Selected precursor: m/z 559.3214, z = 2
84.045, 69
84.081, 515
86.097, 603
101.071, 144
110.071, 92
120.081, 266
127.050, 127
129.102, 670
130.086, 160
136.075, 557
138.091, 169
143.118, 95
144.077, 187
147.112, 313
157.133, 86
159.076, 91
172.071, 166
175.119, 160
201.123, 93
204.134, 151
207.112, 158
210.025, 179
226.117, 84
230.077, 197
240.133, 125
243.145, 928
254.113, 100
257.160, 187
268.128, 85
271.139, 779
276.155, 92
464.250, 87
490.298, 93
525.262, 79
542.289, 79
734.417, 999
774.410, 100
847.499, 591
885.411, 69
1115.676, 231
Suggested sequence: [Carbamidomethyl]-NVLPFTNKK
Match confidence: moderate, 75%
Lower-ranked matches: other [very low, 25%]
Observed mass: 1116.628 Da
Peaks accounted for: immonium K-NH3 (84.08); immonium L/I (86.10); immonium F (120.08); y1-H2O (129.10); y1-NH3 (130.09); a1 (144.08); y1 (147.11); b1 (172.07); a2 (243.15); b2-NH3 (254.11); b2 (271.14); b4-NH3 (464.25); y4 (490.30); y6 (734.42); y7 (847.50)

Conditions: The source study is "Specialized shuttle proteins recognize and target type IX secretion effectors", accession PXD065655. The sample was obtained from Flavobacterium johnsoniae. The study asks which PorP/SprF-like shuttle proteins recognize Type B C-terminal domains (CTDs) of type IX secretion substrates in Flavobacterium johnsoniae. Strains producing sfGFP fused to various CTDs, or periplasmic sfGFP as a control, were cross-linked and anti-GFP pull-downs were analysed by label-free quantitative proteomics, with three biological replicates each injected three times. The sample: strain: CJ1827 (streptomycin-resistant derivative of ATCC 17061); material: cell lysate; medium: Casitone Yeast Extract (CYE); extract: anti-GFP co-immunoprecipitation after DSSO cross-linking. The digest was prepared with trypsin. The instrument in this experiment was Q Exactive Plus. Fragment m/z values are singly charged equivalents where a charge could be assigned, and as recorded otherwise.